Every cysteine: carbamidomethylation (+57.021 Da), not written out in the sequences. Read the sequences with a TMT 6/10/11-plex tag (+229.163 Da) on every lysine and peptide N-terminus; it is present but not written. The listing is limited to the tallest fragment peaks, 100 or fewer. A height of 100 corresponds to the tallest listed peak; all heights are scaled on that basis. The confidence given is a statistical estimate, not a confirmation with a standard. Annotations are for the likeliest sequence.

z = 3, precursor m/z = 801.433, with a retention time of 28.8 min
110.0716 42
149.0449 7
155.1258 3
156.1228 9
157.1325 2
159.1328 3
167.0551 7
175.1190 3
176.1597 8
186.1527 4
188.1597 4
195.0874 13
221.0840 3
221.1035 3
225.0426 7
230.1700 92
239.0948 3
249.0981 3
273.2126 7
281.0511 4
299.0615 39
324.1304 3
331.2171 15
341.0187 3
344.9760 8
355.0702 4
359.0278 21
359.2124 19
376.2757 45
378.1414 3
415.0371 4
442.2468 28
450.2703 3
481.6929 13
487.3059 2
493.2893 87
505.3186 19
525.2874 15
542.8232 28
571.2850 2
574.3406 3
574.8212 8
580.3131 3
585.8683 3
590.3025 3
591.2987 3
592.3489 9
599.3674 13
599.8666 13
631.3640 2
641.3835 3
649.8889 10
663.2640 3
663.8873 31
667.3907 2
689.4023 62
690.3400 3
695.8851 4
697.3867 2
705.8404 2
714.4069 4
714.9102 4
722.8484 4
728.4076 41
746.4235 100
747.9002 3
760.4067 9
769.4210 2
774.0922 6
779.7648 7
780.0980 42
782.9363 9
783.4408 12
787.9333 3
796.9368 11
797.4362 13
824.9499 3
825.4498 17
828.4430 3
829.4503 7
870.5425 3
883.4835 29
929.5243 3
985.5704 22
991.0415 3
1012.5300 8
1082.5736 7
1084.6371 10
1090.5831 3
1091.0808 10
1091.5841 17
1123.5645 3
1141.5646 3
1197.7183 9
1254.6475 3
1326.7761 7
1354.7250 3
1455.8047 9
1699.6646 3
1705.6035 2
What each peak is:
376.2757	y1 +K
505.3186	y2 +E
592.3489	y3 +S
689.4023	y4 +P
746.4235	y5 +G
883.4835	y6 +H
442.2468	y6(2+)
1012.5300	y7 +E
1141.5646	y8 +E
571.2850	y8(2+)
1254.6475	y9 +I
359.2124	b1 +E
525.2874	b5(2+)
574.8212	b6(2+) +V
631.3640	b7(2+) +I
695.8851	b8(2+) +E
760.4067	b9(2+) +E
487.3059	y2-H2O
574.3406	y3-H2O
728.4076	y5-H2O
1123.5645	y8-H2O
870.5425	b4-CH4SO
985.5704	b5-CH4SO
1084.6371	b6-CH4SO
1197.7183	b7-CH4SO
1455.8047	b9-CH4SO
331.2171	a1
780.0980	parent-CH4SO(3+)
324.1304	internal EHG
110.0716	Imm-H
230.1700	cleaved tag
What it could be:
#1 EM(ox)AKDVIEEHGPSEK | almost certain
Formula: C95[13C]12H175N22[15N]3O34S; Theoretical neutral mass: 2401.2768 Da; Bond coverage: 11 of 14; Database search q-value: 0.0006; Taxon: Mus musculus

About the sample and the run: Species: Mus musculus. Sample details: strain: C57BL/6 background; material: tibialis anterior muscle; health: mixed: healthy and Duchenne muscular dystrophy models; multiplexed genotypes: wild type, mdx, mdx52 (3 mice each); fraction: IEF fraction 53. Digestion enzyme: trypsin. MS2 spectra: HCD, acquired on Q Exactive.